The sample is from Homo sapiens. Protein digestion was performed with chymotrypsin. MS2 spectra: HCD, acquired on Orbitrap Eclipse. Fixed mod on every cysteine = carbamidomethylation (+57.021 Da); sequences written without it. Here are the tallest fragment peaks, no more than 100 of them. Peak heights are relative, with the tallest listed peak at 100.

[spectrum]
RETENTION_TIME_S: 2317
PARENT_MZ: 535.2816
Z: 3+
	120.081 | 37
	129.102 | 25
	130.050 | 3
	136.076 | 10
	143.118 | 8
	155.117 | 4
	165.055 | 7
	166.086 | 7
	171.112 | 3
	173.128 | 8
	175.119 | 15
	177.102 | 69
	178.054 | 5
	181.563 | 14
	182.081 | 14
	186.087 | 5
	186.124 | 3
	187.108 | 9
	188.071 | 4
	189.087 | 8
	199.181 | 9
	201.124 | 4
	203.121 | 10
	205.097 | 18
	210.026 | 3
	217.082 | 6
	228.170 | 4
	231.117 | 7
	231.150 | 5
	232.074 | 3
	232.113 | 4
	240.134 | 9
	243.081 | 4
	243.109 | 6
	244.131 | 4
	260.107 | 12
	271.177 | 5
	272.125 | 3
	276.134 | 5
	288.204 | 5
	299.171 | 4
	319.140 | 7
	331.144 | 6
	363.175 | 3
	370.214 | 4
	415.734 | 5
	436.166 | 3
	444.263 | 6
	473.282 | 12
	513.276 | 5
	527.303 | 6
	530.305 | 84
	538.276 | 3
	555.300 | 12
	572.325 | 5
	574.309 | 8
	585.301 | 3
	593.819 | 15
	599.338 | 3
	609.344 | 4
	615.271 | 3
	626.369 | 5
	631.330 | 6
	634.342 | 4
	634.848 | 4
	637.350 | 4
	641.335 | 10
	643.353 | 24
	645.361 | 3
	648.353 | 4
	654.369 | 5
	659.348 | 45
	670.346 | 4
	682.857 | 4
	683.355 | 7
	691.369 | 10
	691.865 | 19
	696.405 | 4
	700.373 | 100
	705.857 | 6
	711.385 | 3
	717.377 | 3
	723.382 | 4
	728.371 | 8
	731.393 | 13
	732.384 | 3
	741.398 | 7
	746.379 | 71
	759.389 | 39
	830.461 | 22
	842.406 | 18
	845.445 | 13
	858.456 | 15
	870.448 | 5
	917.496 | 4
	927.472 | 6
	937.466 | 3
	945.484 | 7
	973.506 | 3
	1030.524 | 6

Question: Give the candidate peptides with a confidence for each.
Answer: GFNVRGQVSEGGQLR
Confidence in the match: very high, 99%

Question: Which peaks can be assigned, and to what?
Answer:
y1	175.119
y2	288.204
y4	473.282
y5	530.305
y6	659.348
y7	746.379
y8	845.445
y9	973.506
y10	1030.524
y11++	593.819
y12++	643.353
y13++	700.373
b2	205.097
b3	319.140
b5	574.309
b6	631.330
b7	759.389
b8	858.456
b9	945.484
y2-NH3	271.177
y5-NH3	513.276
y6-H2O	641.335
y7-H2O	728.371
y11-NH3++	585.301
y12-H2O++	634.342
y13-H2O++	691.369
y13-NH3++	691.865
b9-H2O	927.472
a2	177.102
a7	731.393
a8	830.461
a9	917.496
GQ internal	186.087
VS internal	187.108
SE-CO internal	189.087
SE internal	217.082
GGQ internal	243.109
GQL internal	299.171
F immonium	120.081
y12-H2O++ isotope	634.848

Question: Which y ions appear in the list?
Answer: y1, y2, y4, y5, y6, y7, y8, y9, y10, y11, y12 and y13.